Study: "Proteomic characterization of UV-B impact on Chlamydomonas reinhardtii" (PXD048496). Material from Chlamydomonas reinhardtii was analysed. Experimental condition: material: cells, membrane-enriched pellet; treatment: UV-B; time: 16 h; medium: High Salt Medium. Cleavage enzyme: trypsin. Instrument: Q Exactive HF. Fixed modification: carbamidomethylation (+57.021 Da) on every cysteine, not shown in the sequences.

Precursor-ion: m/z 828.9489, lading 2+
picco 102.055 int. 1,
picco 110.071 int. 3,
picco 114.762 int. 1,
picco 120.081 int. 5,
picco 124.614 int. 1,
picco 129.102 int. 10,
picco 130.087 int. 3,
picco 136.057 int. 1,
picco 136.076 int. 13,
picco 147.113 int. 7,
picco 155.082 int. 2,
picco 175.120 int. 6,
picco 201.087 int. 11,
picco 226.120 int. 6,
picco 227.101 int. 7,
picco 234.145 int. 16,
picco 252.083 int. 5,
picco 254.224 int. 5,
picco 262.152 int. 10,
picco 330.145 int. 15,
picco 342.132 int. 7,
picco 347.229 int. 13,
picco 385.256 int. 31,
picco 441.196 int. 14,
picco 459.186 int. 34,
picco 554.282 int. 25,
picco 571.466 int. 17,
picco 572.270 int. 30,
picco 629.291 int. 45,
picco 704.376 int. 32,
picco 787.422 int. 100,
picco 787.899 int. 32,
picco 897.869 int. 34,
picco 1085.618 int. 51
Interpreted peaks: 147.113 = y1, 234.145 = y2, 347.229 = y3, 787.422 = y7, 1085.618 = y10, 330.145 = b3, 459.186 = b4, 572.270 = b5, 629.291 = b6, 129.102 = y1-18, 130.087 = y1-17, 201.087 = int(AE), 227.101 = int(PE), 342.132 = int(PED), 441.196 = int(PEDV), 554.282 = int(PEDVI), 102.055 = E immonium, 120.081 = F immonium
Matches:
- (pyro)-QFAELGLKPEDVISK: 99%
Modified residues: cyclisation to pyroglutamate on the N-terminus
Monoisotopic mass: 1655.8770 Da
Share of listed intensity explained: 66%
Backbone bonds with an ion: 8 of 14
Species: Chlamydomonas reinhardtii
Order not shown by the fragments: Q1-A3, L7-K8, P9-V12